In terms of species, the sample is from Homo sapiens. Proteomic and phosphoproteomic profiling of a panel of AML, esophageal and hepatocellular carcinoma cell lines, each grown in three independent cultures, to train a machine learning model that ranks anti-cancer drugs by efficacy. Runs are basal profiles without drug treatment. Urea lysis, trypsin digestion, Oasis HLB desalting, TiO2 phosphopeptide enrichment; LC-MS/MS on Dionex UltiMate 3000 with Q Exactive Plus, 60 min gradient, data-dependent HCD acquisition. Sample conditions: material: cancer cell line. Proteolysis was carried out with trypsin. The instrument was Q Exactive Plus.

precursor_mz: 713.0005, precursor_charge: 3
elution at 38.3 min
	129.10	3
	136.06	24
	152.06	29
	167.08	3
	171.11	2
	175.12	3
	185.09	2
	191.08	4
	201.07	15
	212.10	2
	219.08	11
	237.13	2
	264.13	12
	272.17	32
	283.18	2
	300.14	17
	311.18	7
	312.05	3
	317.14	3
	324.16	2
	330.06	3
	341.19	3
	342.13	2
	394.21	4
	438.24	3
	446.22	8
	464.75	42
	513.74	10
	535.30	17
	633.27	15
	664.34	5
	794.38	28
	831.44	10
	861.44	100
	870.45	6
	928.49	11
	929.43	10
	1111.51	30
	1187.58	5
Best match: MSVPGRPAGEEPPAQPPS(ph)PR
ID confidence: 0.90
Modifications: phosphorylation on S18 | Calculated mass: 2135.9823 Da | Precursor error: -1.2 ppm | Protein: WD repeat- and FYVE domain-containing protein 4 (WDFY4, Q6ZS81) | Position in protein: 3106-3125 | Organism: Homo sapiens | Neutral mass: 2135.980 Da | Order taken from the database: M1-S2, V3-E11, P13-Q15, P16-S18
Fragment assignments: y1 175.12 | y2 272.17 | y5 633.27 | y5^2 317.14 | y8 929.43 | y9^2 513.74 | b2 219.08 | b11 1111.51 | y3-H3PO4 341.19 | y4-H3PO4 438.24 | y5-H3PO4 535.30 | y8-H3PO4 831.44 | y9-H3PO4 928.49 | y9-H3PO4^2 464.75 | y17-H3PO4^2 861.44 | b2-H2O 201.07 | b3-H2O 300.14 | a2 191.08 | int(PGR) 311.18 | int(PPAQ) 394.21